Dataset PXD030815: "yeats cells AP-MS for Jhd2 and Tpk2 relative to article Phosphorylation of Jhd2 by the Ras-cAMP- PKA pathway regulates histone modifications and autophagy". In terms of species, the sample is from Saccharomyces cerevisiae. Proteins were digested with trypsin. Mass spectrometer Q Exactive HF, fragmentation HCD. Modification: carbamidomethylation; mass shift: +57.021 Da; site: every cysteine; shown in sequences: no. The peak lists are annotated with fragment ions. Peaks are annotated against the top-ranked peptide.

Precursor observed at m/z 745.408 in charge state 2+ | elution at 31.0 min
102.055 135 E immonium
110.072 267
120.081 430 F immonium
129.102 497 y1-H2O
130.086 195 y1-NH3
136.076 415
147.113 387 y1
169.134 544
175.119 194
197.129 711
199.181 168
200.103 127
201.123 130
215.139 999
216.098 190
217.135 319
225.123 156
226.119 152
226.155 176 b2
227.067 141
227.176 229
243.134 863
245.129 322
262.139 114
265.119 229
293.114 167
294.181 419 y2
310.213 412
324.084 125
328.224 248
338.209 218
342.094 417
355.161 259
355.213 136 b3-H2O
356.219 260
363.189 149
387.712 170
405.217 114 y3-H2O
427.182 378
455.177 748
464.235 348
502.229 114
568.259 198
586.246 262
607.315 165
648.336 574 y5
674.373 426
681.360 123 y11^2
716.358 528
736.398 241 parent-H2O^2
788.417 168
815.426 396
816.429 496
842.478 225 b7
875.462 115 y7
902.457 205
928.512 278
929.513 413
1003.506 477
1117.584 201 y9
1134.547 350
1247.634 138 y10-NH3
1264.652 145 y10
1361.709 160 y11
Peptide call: KPFIENLPQEFK - firm, 99%
Calculated monoisotopic mass: 1488.7977 Da | Bond coverage: 7 of 11 | Protein: NADP-dependent 3-hydroxy acid dehydrogenase (YMR226C, Q05016) | Termini: one end was not made by the enzyme